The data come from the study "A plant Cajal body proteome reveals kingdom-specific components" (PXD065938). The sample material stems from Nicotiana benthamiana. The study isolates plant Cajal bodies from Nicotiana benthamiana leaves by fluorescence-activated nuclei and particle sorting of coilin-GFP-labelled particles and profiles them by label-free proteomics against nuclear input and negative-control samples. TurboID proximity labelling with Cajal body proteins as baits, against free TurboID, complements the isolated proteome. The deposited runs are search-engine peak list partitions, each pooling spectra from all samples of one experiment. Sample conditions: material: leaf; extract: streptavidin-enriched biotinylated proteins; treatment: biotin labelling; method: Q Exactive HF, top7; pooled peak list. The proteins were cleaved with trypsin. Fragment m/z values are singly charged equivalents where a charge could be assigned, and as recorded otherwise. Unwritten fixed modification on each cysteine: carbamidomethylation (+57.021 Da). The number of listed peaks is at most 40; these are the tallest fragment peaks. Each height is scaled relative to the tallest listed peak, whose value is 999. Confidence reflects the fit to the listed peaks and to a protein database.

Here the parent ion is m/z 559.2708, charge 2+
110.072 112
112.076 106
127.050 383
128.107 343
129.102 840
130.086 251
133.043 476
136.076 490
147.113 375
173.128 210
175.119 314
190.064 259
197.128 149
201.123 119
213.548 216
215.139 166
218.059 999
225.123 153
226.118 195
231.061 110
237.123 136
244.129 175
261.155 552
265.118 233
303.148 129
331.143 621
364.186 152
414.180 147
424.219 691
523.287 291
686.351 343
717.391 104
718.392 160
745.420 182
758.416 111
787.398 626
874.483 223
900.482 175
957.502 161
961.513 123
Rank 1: CGLTYVYNK
Estimated probability: 0.99
Alternatives: n/a
Modified residues: only the fixed ones
Theoretical neutral mass: 1116.5274 Da
Precursor mass error: -0.3 ppm
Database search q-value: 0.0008
Residues the ladder does not order: none
Fragment assignments:
218.059	b2
129.102	y1-H2O
424.219	y3
787.398	y6
331.143	b3
261.155	y2
136.076	Imm-Y
133.043	a1
147.113	y1
686.351	y5
523.287	y4
190.064	a2
130.086	y1-NH3
265.118	int. TY
244.129	y2-NH3
900.482	y7
215.139	int. LT
957.502	y8
364.186	int. TYV
197.128	int. LT-H2O
414.180	b4-H2O
237.123	int. TY-CO
303.148	a3